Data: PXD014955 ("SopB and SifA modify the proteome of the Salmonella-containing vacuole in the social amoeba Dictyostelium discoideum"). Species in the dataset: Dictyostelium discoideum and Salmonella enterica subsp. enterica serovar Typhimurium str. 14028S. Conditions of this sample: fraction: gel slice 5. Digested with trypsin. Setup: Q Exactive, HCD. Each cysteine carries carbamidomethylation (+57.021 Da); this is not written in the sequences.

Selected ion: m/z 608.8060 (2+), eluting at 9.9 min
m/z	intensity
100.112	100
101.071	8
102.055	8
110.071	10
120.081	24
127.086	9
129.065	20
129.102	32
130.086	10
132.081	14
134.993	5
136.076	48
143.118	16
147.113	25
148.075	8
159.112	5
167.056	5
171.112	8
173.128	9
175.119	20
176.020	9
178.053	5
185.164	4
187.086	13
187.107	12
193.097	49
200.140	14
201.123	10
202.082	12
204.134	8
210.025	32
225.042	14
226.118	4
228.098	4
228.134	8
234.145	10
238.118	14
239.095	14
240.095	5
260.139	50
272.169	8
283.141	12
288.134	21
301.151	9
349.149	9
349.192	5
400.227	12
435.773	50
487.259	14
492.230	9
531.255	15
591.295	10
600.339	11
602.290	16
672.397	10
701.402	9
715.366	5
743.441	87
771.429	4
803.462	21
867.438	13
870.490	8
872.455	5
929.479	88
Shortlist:
1) TWGGNTLSGPAR [very high, 99%]
Modifications: none
Monoisotopic mass: 1215.5996 Da
Matched intensity: 21%
Source protein: Large ribosomal subunit protein eL8 (rpl7a, Q54ZD1)
Protein positions: 254-265
Measured neutral mass: 1215.597 Da
Order not shown by the fragments: T1-W2, G4-N5, G9-A11
Assigned peaks: 175.119 -> y1, 400.227 -> y4, 487.259 -> y5, 600.339 -> y6, 701.402 -> y7, 872.455 -> y9, 929.479 -> y10, 288.134 -> b2, 260.139 -> a2, 226.118 -> int. GPA